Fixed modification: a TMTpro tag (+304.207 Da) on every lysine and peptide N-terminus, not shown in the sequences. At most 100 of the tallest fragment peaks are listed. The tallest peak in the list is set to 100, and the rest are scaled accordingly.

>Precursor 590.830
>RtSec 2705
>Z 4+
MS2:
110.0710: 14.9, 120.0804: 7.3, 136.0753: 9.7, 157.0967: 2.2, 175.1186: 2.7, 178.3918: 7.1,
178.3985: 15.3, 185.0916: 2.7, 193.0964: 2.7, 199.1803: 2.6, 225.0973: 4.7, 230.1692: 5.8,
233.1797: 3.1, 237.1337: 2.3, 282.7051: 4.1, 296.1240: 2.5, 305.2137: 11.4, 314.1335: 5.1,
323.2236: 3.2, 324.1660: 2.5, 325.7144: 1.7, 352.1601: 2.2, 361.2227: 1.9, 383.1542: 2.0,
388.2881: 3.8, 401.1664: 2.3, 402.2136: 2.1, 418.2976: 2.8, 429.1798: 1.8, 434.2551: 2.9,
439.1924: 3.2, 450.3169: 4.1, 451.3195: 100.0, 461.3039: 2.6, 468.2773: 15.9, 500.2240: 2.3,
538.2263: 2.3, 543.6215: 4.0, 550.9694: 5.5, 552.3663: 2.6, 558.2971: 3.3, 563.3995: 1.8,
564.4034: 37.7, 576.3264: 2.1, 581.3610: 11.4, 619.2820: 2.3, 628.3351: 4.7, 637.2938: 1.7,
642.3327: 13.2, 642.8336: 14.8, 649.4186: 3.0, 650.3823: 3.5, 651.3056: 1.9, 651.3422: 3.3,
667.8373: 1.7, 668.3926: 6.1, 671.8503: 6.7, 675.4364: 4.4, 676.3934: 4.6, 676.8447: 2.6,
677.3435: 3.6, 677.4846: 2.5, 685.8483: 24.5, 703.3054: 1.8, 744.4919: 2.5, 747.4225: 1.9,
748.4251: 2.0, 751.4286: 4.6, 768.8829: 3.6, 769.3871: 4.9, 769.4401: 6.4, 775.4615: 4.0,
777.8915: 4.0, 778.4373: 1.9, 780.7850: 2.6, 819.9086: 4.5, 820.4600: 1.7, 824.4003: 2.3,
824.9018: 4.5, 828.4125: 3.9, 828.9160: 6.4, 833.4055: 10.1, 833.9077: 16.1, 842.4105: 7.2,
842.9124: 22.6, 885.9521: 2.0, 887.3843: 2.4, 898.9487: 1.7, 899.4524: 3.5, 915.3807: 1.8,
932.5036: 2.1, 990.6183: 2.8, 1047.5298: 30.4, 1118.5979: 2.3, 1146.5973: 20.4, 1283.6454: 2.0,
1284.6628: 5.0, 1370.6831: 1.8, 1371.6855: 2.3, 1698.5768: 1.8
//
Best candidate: YLSTYDVHSPSELLK
Match confidence: 99%
Could also be: none
Formula: C96[13C]14H172N20[15N]4O32; Explained intensity: 67%; Stretches of unproven order: P10-S11
Interpreted peaks:
* 110.0710 = imm. H
* 136.0753 = imm. Y
* 157.0967 = internal SP-CO
* 185.0916 = internal SP
* 225.0973 = internal HS
* 237.1337 = internal VH
* 282.7051 = y2²⁺
* 296.1240 = internal PSE-H2O
* 305.2137 = intact tag
* 314.1335 = internal PSE
* 324.1660 = internal VHS
* 352.1601 = internal DVH
* 401.1664 = internal SPSE
* 439.1924 = internal DVHS
* 451.3195 = y1
* 468.2773 = b1
* 564.4034 = y2
* 581.3610 = b2
* 642.3327 = b8²⁺
* 642.8336 = b8²⁺+i
* 650.3823 = b3-H2O
* 668.3926 = b3
* 676.8447 = b9-H2O²⁺
* 677.3435 = b9-H2O²⁺+i
* 677.4846 = y3
* 685.8483 = b9²⁺
* 751.4286 = b4-H2O
* 768.8829 = b11-H2O²⁺
* 769.3871 = b11-H2O²⁺+i
* 769.4401 = b4
* 777.8915 = b11²⁺
* 833.4055 = b12-H2O²⁺
* 833.9077 = b12-H2O²⁺+i
* 842.4105 = b12²⁺
* 898.9487 = b13²⁺
* 899.4524 = b13²⁺+i
* 932.5036 = b5
* 990.6183 = y6
* 1047.5298 = b6
* 1118.5979 = a7
* 1146.5973 = b7
* 1283.6454 = b8
* 1370.6831 = b9
* 1371.6855 = b9+i

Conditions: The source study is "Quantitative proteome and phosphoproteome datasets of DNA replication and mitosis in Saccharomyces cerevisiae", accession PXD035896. Sample organism: Saccharomyces cerevisiae. Experimental condition: strain: W303; material: cells; genotype: wild type; medium: YEPD (yeast extract, peptone, glucose); method: TMT isobaric labelling. Digestion was done with trypsin. The fragments were produced by HCD.